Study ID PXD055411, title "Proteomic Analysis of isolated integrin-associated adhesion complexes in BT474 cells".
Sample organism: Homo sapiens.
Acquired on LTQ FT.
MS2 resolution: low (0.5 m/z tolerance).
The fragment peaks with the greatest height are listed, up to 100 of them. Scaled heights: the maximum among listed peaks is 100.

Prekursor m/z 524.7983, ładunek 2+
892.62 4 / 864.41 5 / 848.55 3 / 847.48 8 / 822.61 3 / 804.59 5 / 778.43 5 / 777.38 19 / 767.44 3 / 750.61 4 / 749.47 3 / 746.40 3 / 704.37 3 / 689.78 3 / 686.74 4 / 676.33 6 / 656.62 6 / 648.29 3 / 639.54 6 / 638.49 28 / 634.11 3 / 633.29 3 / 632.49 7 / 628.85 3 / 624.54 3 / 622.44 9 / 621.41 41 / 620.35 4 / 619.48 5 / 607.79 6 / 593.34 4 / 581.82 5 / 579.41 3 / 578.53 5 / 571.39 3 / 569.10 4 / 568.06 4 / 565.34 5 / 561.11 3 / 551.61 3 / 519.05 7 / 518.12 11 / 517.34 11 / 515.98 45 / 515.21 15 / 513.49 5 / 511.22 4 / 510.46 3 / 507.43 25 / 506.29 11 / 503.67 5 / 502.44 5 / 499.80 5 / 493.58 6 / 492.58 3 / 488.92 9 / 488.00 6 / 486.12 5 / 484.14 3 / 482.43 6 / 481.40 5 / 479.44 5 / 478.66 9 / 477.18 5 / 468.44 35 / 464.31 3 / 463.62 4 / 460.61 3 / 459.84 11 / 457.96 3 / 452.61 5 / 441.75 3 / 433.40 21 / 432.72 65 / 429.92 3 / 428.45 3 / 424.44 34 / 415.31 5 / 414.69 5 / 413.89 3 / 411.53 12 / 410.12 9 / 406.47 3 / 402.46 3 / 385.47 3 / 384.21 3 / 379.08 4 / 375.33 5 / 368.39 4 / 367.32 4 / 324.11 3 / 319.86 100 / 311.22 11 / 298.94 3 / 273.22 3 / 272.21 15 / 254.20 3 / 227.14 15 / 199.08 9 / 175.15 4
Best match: AP[+15.9949]LP[+15.9949]RPP[+15.9949]PR
Posterior probability: 85%
Close rivals: AP[+15.9949]LP[+15.9949]RP[+15.9949]PPR, probability 10%
The site of the modification is ambiguous.
PTMs: oxidation on P2, oxidation on P4 and oxidation on P7
Formula: C46H77N15O13
Theoretical neutral mass: 1047.5825 Da
Error: -0.5 ppm
Source protein: Putative uncharacterized protein FLJ46214 (Q6ZRN7)
Neutral mass: 1047.582 Da
Order not shown by the fragments: A1-P2, L3-P4, P6-P7
Peak identities (top candidate):
mz,ion
175.15,y1
272.21,y2
319.86,y5++
411.53,b4
432.72,y7++
482.43,y4
515.98,precursor-H2O++
621.41,y5-NH3
622.44,y5-NH3 13C
638.49,y5
639.54,y5 13C
777.38,b7
778.43,b7 13C